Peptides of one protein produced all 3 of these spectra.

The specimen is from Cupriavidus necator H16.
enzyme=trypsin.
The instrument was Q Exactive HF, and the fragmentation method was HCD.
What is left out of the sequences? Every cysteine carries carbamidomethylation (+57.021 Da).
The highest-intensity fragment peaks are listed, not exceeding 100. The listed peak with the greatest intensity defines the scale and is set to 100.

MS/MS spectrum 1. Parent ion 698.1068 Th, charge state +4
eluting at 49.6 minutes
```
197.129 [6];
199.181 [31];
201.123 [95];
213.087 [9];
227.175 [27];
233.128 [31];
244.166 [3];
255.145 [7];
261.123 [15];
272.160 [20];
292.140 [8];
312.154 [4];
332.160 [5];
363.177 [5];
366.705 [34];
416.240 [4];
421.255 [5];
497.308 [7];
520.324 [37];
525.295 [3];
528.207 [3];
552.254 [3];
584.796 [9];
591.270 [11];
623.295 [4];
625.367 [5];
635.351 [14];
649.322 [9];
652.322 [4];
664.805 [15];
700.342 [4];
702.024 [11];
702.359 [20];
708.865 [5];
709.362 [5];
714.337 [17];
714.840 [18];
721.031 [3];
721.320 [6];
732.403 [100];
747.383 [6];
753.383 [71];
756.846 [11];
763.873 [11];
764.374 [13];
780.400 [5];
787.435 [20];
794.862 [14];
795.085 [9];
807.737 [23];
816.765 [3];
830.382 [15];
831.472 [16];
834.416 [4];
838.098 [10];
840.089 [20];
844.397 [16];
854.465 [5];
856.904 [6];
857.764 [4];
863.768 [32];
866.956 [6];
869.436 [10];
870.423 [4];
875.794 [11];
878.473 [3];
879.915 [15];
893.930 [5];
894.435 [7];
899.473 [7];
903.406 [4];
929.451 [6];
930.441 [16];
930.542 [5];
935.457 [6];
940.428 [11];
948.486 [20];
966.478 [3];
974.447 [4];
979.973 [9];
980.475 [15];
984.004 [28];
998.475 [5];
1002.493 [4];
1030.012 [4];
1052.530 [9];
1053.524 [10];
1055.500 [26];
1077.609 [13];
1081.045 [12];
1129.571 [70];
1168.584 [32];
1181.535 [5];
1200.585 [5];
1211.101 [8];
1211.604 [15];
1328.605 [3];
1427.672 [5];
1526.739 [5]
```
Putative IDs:
  SLAPYPGHAYSRPEADFVVPDVFVR (99%)
Peak assignments: 421.26 [y_3], 520.32 [y_4], 635.35 [y_5], 732.40 [y_6], 366.71 [y_6++], 831.47 [y_7], 416.24 [y_7++], 930.54 [y_8], 1077.61 [y_9], 866.96 [y_15++], 948.49 [y_16++], 984.00 [y_17++], 1052.53 [y_18++], 702.02 [y_18+++], 1081.05 [y_19++], 721.03 [y_19+++], 1129.57 [y_20++], 753.38 [y_20+++], 1211.10 [y_21++], 807.74 [y_21+++], 840.09 [y_22+++], 863.77 [y_23+++], 201.12 [b_2], 272.16 [b_3], 1526.74 [b_14], 763.87 [b_14++], 856.90 [b_16++], 930.44 [b_17++], 979.97 [b_18++], 244.17 [a_3], 197.13 [VP internal], 213.09 [PD internal], 233.13 [PY-CO internal], 261.12 [PY internal], 292.14 [PGH internal], 312.15 [VPD internal], 332.16 [APY internal], 363.18 [PGHA internal], 552.25 [PYPGH internal], 623.30 [PYPGHA internal], 702.36 [y_18+++ isotope], 764.37 [b_14++ isotope], 980.48 [b_18++ isotope], 1211.60 [y_21++ isotope]

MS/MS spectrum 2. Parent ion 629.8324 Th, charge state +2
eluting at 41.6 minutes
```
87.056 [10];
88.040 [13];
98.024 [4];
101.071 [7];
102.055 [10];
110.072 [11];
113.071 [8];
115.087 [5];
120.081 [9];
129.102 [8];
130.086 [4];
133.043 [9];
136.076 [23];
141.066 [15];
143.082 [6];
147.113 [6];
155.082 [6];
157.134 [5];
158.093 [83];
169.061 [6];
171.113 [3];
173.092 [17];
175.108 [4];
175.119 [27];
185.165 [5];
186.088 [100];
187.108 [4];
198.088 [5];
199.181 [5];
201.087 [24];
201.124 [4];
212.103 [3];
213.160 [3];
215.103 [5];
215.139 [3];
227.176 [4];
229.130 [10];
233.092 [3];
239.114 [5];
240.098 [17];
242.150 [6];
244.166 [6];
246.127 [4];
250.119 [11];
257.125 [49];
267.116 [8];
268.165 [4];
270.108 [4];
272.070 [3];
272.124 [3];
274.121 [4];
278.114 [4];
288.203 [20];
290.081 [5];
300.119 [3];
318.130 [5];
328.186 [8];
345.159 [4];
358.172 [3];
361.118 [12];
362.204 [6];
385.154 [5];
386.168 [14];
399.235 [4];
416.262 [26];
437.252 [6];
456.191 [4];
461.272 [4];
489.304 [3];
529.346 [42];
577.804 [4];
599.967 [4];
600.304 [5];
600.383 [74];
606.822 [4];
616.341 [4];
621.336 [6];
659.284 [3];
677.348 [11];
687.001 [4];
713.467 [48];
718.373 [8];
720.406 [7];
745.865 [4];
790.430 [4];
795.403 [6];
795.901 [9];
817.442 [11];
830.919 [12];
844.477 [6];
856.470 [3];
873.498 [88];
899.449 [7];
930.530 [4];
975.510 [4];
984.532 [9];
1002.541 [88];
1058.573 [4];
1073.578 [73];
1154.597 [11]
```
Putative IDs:
  NAAECLALQLR (99%)
Peak assignments: 175.12 [y_1], 288.20 [y_2], 416.26 [y_3], 529.35 [y_4], 600.38 [y_5], 713.47 [y_6], 873.50 [y_7], 437.25 [y_7++], 1002.54 [y_8], 1073.58 [y_9], 186.09 [b_2], 257.13 [b_3], 386.17 [b_4], 659.28 [b_6], 399.24 [y_3-NH3], 856.47 [y_7-NH3], 984.53 [y_8-H2O], 169.06 [b_2-NH3], 239.11 [b_3-H2O], 240.10 [b_3-NH3], 87.06 [a_1], 158.09 [a_2], 229.13 [a_3], 358.17 [a_4], 115.09 [AA-CO internal], 143.08 [AA internal], 173.09 [AE-CO internal], 201.09 [AE internal], 242.15 [LQ internal], 246.13 [CL-CO internal], 272.07 [EC-H2O internal], 272.12 [AAE internal], 274.12 [CL internal], 290.08 [EC internal], 345.16 [CLA internal], 361.12 [AEC internal], 101.07 [imm(Q)], 102.06 [imm(E)], 133.04 [imm(C(cam))]

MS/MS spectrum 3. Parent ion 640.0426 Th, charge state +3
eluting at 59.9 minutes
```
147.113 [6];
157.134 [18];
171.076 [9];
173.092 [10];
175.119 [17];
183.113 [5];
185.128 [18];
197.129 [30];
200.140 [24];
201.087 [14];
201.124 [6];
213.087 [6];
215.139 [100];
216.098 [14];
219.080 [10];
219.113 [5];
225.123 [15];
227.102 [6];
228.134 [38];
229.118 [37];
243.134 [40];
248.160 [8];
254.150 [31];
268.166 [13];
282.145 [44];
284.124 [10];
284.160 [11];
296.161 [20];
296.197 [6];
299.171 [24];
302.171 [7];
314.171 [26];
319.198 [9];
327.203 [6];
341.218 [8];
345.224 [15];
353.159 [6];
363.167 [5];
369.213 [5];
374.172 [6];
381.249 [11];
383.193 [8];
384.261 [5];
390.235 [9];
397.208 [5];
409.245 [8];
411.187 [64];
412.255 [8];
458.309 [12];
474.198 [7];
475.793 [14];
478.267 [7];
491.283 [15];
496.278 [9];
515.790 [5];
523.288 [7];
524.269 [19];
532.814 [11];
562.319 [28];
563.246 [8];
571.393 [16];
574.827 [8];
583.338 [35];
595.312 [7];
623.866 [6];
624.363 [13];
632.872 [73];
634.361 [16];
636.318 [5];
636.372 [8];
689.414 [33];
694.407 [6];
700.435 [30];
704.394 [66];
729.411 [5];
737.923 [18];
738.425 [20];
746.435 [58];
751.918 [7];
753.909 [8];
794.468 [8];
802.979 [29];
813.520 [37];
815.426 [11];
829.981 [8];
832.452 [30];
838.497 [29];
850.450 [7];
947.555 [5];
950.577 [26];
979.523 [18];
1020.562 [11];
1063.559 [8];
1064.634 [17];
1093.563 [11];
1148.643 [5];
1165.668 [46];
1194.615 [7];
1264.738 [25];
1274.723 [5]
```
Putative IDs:
  ELALNIVTNHLELLAVR (99%)
Peak assignments: 175.12 [y_1], 345.22 [y_3], 458.31 [y_4], 571.39 [y_5], 700.44 [y_6], 813.52 [y_7], 950.58 [y_8], 475.79 [y_8++], 532.81 [y_9++], 1165.67 [y_10], 583.34 [y_10++], 1264.74 [y_11], 632.87 [y_11++], 689.41 [y_12++], 746.44 [y_13++], 802.98 [y_14++], 838.50 [y_15++], 243.13 [b_2], 314.17 [b_3], 1148.64 [y_10-NH3], 574.83 [y_10-NH3++], 623.87 [y_11-H2O++], 624.36 [y_11-NH3++], 737.92 [y_13-NH3++], 794.47 [y_14-NH3++], 829.98 [y_15-NH3++], 225.12 [b_2-H2O], 296.16 [b_3-H2O], 409.25 [b_4-H2O], 523.29 [b_5-H2O], 524.27 [b_5-NH3], 636.37 [b_6-H2O], 215.14 [a_2], 634.36 [p-NH3+++], 157.13 [LA-CO internal], 183.11 [VT-H2O internal], 185.13 [LA internal], 200.14 [LN-CO internal], 201.12 [VT internal], 216.10 [TN internal], 228.13 [LN internal], 299.17 [ALN internal], 327.20 [NIV internal], 341.22 [LNI internal], 353.16 [TNH internal], 412.26 [LALN internal], 738.43 [y_13-NH3++ isotope]

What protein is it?
RNA polymerase sigma-54 factor (rpoN, P28615).

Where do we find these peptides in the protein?
NAAECLALQLR (213-223), ELALNIVTNHLELLAVR (231-247), SLAPYPGHAYSRPEADFVVPDVFVR (272-296).

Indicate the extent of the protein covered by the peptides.
A total of 53 of 493 residues (11%).